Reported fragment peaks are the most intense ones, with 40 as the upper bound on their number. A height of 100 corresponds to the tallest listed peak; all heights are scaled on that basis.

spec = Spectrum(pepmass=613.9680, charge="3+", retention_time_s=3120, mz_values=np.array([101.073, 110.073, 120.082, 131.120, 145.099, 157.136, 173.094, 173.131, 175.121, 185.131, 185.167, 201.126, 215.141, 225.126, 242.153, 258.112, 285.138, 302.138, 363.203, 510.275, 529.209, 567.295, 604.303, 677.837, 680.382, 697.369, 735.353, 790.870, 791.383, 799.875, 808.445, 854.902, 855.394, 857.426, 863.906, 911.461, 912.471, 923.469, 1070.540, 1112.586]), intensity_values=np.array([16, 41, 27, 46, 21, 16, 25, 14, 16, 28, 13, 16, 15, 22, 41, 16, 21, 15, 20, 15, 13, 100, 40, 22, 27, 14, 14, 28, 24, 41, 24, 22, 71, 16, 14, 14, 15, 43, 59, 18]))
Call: IQEDFHFDQIGFSTR
Estimated probability: 0.99
Formula: C83H118N22O26; Monoisotopic mass: 1838.8588 Da; Precursor error: +12.7 ppm; Explained intensity: 71%; Cleavages seen: 13 of 14; Organism: Leuconostoc gelidum
Fragment assignments: 175.121 y(1) +R, 363.203 y(3) +ST, 510.275 y(4) +F, 567.295 y(5) +G, 680.382 y(6) +I, 808.445 y(7) +Q, 923.469 y(8) +D, 1070.540 y(9) +F, 604.303 y(10)^2 +H, 677.837 y(11)^2 +F, 735.353 y(12)^2 +D, 799.875 y(13)^2 +E, 863.906 y(14)^2 +Q, 242.153 b(2) +IQ, 790.870 y(13)-H2O^2, 854.902 y(14)-H2O^2, 855.394 y(14)-NH3^2, 225.126 b(2)-NH3, 258.112 int. QE, 285.138 int. FH, 529.209 int. EDFH, 101.073 Imm-Q, 110.073 Imm-H, 120.082 Imm-F

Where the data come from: The sample: material: bacterial cells; medium: meat simulation medium; time: exponential growth phase. The proteins had been digested by trypsin. Instrument and fragmentation method: Q Exactive HF-X, HCD.